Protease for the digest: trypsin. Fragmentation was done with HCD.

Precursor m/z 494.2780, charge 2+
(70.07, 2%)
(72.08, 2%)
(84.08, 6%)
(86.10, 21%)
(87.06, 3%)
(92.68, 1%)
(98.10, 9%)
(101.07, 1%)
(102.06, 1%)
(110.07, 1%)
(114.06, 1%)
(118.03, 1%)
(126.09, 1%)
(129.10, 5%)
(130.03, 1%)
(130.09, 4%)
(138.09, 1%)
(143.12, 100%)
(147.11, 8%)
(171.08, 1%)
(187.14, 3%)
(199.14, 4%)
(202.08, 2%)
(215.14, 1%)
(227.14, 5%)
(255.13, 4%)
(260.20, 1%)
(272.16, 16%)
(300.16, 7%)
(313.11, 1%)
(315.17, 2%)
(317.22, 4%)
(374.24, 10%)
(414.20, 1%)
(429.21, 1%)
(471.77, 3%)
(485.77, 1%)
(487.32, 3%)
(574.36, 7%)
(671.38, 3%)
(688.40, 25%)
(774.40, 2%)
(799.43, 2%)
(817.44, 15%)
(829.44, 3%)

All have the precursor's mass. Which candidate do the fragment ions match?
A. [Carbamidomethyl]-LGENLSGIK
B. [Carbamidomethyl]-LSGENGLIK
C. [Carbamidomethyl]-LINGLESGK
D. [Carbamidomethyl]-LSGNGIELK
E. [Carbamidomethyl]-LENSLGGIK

Final answer: E, [Carbamidomethyl]-LENSLGGIK. The b and y ions that match come to 4 for A, 4 for B, 2 for C, 5 for D and 10 for E.

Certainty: 85%
Assignments:
143.12: a1
688.40: y7
86.10: L/I immonium
272.16: a2
817.44: y8
374.24: y4
147.11: y1
300.16: b2
574.36: y6
84.08: K-NH3 immonium
129.10: y1-H2O
130.09: y1-NH3
317.22: y3
487.32: y5
87.06: N immonium
671.38: y7-NH3
799.43: y8-H2O
202.08: internal-NS
315.17: internal-NSL
102.06: E immonium
485.77: precursor-NH3 2+
260.20: y2
414.20: b3